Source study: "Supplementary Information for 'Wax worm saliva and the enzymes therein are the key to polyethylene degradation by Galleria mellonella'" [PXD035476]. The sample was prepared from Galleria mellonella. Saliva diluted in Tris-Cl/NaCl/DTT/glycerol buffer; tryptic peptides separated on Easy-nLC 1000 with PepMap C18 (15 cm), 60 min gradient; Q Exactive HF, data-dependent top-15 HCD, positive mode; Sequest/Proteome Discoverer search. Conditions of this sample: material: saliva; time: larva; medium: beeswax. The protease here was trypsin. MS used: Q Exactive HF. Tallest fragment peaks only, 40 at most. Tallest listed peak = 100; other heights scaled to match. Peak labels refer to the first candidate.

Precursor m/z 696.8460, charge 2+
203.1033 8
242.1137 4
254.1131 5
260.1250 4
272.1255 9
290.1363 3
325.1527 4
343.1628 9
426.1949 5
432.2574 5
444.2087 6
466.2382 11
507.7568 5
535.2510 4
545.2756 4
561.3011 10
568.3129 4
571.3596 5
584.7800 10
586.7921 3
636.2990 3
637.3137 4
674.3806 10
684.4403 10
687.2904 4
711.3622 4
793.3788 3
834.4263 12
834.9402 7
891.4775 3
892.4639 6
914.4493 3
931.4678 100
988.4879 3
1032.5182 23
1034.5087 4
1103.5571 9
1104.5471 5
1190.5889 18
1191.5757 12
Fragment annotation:
y4 432.2574
y5 561.3011
y6 674.3806
y8 931.4678
y8 2+ 466.2382
y9 1032.5182
y10 1103.5571
y11 1190.5889
b2 203.1033
b3 290.1363
y8-NH3 914.4493
y9-H2O 2+ 507.7568
y11-H2O 2+ 586.7921
y12-H2O 2+ 637.3137
b3-H2O 272.1255
b4-H2O 343.1628
b5-H2O 444.2087
TSA-H2O internal 242.1137
TSA internal 260.1250
First choice: TTSATPC(cam)LEASVR (high, 99%)
Modified residues: carbamidomethylation on C7; Molecular formula: C56H97N17O22S; Calculated mass: 1391.6715 Da; Precursor error: +4.3 ppm; Explained intensity: 68%; Bonds covered: 7 of 12; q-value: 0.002; Observed mass: 1391.677 Da; Cleavage: one end was not made by the enzyme; Stretches of unproven order: P6-C7, A10-R13